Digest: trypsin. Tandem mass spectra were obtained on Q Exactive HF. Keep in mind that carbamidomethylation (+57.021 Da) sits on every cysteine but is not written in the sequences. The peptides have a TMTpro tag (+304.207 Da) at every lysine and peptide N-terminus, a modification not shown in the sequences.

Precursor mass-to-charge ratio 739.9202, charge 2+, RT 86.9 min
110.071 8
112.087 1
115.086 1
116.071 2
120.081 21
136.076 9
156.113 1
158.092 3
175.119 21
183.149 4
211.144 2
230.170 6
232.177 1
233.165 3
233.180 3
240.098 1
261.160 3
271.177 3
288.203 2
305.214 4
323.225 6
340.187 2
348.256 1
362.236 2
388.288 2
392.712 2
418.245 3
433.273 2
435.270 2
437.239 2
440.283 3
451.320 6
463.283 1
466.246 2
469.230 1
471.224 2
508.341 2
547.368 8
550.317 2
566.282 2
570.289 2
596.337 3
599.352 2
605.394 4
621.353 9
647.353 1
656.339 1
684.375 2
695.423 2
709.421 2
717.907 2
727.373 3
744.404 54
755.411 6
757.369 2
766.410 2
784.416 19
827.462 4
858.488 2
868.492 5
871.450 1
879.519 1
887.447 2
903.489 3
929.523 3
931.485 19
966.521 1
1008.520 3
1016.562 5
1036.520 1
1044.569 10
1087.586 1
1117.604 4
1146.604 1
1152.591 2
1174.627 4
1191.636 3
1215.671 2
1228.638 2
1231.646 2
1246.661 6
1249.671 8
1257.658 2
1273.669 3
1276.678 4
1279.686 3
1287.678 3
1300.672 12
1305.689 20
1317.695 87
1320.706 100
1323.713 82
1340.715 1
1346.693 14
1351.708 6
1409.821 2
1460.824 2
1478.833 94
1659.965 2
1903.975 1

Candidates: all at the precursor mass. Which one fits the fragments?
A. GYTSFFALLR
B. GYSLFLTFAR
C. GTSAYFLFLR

C fits best. b and y ions matched to peaks: 5 for A, 3 for B and 16 for C.

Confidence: high
Labelled peaks: 112.09 immonium R-NH3, 120.08 immonium F, 136.08 immonium Y, 158.09 y1-NH3, 175.12 y1, 271.18 y2-NH3, 288.20 y2, 305.21 cleaved tag, 362.24 b1, 418.25 y3-NH3, 435.27 y3, 463.28 b2, 550.32 b3, 621.35 b4, 695.42 y5, 766.41 b5-H2O, 784.42 b5, 858.49 y6, 903.49 a6, 929.52 y7, 931.49 b6, 1016.56 y8, 1044.57 b7, 1117.60 y9, 1191.64 b8, 1478.83 precursor